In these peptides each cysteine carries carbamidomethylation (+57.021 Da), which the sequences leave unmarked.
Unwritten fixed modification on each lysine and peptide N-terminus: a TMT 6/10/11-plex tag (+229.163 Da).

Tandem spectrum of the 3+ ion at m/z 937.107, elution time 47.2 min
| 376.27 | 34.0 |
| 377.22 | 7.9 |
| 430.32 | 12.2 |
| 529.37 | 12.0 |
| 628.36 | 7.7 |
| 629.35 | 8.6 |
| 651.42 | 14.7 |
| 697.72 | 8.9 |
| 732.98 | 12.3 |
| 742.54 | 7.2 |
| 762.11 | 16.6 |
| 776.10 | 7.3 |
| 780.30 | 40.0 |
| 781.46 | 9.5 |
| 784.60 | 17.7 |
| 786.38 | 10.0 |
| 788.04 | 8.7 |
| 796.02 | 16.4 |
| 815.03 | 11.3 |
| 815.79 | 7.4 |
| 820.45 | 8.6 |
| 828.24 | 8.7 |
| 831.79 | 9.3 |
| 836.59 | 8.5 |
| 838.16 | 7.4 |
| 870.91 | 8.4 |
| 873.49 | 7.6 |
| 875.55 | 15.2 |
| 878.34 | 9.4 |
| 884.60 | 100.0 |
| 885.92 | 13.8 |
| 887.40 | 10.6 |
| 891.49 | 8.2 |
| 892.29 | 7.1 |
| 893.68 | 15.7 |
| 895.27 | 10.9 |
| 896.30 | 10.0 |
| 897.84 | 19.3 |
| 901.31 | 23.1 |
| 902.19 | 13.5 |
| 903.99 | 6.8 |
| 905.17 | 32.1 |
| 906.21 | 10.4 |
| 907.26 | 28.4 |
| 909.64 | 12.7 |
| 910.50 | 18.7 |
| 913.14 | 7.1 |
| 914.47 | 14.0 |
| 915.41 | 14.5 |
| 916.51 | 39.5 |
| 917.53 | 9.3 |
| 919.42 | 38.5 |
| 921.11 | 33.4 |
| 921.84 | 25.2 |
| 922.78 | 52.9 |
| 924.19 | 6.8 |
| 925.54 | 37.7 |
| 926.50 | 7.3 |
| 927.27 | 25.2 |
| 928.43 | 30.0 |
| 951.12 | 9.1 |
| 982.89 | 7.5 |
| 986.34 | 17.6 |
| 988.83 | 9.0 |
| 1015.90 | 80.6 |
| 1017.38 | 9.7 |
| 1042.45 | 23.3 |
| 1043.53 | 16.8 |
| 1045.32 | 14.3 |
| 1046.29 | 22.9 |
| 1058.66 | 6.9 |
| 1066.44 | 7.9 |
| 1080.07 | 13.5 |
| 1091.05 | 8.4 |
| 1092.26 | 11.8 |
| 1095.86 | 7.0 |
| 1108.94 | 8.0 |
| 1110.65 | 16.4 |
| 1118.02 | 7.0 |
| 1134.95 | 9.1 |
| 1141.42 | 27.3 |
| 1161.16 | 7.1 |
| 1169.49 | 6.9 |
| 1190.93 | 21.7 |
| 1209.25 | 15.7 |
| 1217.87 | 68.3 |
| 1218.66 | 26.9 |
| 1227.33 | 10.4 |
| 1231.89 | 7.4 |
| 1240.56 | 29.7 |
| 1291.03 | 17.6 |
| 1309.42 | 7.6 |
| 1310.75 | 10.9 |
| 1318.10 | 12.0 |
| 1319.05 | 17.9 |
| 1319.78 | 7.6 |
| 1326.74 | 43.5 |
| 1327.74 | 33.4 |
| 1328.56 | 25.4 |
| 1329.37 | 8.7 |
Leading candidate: TVVVNCNPETVSTDFDECDK + a sodium ion in place of a proton (+21.982 Da) (site open) (fairly confident)
Protein's organism: Mus musculus
Measured neutral mass: 2808.299 Da
Peak identities: {"376.27": "y1+", "377.22": "y1+ isotope", "430.32": "b2+", "529.37": "b3+", "628.36": "b4+", "651.42": "y3+", "732.98": "b11++", "742.54": "b5+", "780.30": "y4+", "781.46": "y4+ isotope", "878.34": "y5-NH3+", "884.60": "b14++", "895.27": "y5+", "1015.90": "b16++", "1042.45": "y6+", "1043.53": "y6+ isotope", "1080.07": "b17++", "1217.87": "b19++"}

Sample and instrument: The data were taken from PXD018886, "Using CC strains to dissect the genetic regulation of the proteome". Organism of origin: Mus musculus. Liver proteomes from male and female mice of 58 Collaborative Cross inbred strains were profiled to study genetic and sex regulation of protein abundance and map protein QTLs. Samples were multiplexed in twelve TMT11plex sets with a pooled reference channel, each fractionated before LC-MS/MS. Sample conditions: material: liver; strain: Collaborative Cross inbred strains (mixed); mixed: 10 Collaborative Cross mice of both sexes plus pooled reference channel. Digestion was done with trypsin. Fragmentation by CID; spectra measured on Orbitrap Fusion Lumos. Fragments were measured at unit resolution, so match them within 0.5 m/z.